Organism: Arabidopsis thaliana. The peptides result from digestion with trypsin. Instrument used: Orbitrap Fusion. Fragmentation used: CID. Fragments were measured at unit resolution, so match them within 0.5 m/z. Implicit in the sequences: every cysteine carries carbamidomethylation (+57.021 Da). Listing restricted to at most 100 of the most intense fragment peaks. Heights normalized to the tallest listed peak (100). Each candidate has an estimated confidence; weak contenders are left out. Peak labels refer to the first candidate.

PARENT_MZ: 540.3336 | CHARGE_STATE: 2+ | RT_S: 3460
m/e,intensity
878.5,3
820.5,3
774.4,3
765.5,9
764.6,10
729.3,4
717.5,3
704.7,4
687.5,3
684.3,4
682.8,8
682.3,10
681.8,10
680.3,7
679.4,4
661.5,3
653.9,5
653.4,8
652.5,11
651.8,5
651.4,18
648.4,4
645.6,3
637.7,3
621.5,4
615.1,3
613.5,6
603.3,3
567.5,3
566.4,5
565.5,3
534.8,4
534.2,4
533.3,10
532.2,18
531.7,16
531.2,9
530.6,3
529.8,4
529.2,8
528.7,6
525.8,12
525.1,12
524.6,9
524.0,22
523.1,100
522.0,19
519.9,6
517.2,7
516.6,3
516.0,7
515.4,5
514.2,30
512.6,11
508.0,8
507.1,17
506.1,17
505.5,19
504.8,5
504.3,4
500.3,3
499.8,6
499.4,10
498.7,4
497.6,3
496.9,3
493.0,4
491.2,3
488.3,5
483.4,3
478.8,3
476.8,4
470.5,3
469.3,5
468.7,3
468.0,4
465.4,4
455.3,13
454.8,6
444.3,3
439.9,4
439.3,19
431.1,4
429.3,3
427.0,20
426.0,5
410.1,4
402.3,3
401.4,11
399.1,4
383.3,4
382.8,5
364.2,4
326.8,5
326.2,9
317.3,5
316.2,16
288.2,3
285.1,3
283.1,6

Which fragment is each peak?
y3 at 401.4; y4 at 514.2; y5 at 651.4; y6 at 764.6; y7²⁺ at 439.3; b3 at 316.2; b4 at 429.3; b5 at 566.4; b6 at 679.4; y3 13C at 402.3

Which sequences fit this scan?
SDILHIILR
Confidence: 99%